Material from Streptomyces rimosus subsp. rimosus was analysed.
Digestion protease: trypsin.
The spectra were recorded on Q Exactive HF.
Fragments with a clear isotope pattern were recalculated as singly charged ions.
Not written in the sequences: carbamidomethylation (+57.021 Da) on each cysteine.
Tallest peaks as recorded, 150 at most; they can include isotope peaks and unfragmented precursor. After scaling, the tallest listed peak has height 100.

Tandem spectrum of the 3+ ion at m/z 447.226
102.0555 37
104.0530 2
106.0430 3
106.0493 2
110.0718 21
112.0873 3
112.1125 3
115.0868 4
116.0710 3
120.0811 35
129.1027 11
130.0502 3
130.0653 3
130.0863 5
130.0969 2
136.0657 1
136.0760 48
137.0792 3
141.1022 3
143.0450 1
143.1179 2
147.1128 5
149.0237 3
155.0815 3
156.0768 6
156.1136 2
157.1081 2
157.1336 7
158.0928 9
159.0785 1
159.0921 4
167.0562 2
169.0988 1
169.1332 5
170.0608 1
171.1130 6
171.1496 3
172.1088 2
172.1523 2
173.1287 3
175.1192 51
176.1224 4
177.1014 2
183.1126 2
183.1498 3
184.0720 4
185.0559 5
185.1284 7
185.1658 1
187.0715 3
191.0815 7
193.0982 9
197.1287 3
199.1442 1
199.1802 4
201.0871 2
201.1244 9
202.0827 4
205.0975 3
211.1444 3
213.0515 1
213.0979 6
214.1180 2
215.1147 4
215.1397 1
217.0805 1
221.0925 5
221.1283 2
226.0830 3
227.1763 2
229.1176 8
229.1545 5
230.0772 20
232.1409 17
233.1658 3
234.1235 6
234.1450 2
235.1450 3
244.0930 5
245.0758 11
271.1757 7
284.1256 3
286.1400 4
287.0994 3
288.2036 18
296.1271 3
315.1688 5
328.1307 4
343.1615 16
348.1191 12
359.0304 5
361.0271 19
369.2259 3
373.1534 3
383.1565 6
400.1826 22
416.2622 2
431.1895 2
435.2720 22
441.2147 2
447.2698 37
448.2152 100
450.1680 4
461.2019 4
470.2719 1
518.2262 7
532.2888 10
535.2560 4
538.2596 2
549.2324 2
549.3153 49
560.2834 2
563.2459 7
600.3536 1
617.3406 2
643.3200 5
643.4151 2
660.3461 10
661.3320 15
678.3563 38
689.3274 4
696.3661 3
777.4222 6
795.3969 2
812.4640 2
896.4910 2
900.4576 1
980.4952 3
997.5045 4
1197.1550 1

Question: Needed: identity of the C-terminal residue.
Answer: Arginine (R).

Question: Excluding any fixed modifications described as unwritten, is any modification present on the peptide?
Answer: Negative.

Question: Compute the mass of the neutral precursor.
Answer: It comes to 1338.656 Da, via (m/z − 1.00728) × 3.

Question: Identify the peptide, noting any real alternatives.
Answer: NDLGYVENFLR [99%]

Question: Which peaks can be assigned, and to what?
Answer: imm. E 102.0555; imm. R-NH3 112.0873; imm. F 120.0811; imm. Y 136.0760; imm. Y iso1 137.0792; internal LG-CO 143.1179; y1-H2O 157.1081; y1-NH3 158.0928; internal LG 171.1130; y1 175.1192; y1 iso1 176.1224; internal GY-CO 193.0982; internal DL-CO 201.1244; a2 202.0827; b2-NH3 213.0515; internal GY 221.0925; internal EN-H2O 226.0830; internal DL 229.1176; b2 230.0772; internal EN 244.0930; y2-NH3 271.1757; internal DLG 286.1400; y2 288.2036; a3 315.1688; b3 343.1615; b4-NH3 383.1565; b4 400.1826; y3 435.2720; y4-NH3 532.2888; y4 549.3153; b5 563.2459; y5-H2O 660.3461; y5-NH3 661.3320; y5 678.3563; y6 777.4222; y8 997.5045

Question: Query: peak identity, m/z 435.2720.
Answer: m/z 435.2720 is labelled y3, which refers to the last 3 residues (FLR), charge 1+.